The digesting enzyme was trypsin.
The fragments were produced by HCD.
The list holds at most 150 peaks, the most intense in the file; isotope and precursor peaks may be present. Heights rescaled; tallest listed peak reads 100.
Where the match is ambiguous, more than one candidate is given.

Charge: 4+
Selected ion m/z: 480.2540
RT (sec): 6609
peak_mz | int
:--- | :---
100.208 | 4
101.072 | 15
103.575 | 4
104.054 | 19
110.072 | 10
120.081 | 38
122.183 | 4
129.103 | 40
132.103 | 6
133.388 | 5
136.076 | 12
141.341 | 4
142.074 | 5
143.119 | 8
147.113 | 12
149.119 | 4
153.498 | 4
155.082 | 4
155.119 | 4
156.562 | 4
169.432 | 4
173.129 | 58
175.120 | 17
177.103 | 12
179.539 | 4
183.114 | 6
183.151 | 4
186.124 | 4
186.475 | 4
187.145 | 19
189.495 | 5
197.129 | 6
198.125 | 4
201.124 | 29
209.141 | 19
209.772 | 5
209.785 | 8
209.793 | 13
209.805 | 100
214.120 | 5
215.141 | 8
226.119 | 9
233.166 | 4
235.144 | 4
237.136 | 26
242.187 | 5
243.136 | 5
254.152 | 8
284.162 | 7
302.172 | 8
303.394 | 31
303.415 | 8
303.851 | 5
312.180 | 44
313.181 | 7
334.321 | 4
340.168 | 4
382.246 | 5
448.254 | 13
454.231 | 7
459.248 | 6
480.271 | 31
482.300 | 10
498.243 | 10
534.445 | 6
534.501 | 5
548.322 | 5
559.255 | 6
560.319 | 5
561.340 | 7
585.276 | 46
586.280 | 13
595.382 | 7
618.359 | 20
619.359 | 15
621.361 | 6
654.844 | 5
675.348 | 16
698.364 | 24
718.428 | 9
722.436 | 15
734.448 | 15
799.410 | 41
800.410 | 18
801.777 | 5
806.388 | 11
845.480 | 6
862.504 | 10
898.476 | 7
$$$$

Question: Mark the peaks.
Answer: 175.120 y1 +R | 312.180 y2 +H | 498.243 y4 +AD | 585.276 y5 +S | 698.364 y6 +L | 799.410 y7 +T | 898.476 y8 +V | 675.348 b6 | 806.388 b7 +M | 177.103 a2 | 284.162 internal TVT-H2O | 302.172 internal TVT | 104.054 imm M | 110.072 imm H | 120.081 imm F | 313.181 y2 iso1 | 586.280 y5 iso1 | 800.410 y7 iso1

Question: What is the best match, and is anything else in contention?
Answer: GFKEVNMLTVTLSADHR
Confidence: 0.99

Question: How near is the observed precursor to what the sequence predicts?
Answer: From the calculated m/z, 480.2517, an error of +4.7 ppm follows.

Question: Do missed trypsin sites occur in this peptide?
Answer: 1 in total, after K3.